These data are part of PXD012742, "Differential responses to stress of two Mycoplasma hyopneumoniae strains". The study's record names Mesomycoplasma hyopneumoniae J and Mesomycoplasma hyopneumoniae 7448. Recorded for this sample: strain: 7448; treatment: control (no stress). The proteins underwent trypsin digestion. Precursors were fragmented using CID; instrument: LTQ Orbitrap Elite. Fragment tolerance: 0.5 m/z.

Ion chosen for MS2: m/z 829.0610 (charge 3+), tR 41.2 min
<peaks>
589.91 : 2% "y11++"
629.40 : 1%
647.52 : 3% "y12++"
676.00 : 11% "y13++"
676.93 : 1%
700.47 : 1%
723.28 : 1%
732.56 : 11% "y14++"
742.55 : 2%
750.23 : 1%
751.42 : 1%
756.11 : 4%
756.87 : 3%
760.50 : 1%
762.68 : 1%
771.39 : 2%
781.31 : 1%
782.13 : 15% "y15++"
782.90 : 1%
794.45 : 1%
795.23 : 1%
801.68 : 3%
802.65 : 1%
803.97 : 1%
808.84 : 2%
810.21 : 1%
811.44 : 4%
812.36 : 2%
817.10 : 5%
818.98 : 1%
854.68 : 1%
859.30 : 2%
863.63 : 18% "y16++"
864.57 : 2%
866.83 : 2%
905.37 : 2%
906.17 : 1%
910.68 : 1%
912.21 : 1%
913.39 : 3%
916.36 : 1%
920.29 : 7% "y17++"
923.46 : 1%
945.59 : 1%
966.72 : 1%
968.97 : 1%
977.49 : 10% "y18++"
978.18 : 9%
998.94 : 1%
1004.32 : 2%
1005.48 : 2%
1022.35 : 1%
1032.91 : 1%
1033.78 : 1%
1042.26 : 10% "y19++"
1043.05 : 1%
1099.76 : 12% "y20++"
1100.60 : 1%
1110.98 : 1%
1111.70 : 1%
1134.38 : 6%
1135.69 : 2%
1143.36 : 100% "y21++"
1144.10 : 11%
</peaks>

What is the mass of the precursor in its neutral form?
2484.161 Da, obtained as 3 × (m/z − 1.00728).

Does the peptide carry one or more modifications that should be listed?
Yes. On the peptide: oxidation on M16.

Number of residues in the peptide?
Residue count: 23.

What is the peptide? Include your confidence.
SLSDEDLYVIGDSAAM[Oxidation]FHNVTGK (confident, 98%)

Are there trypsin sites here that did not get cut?
Missed sites: 0.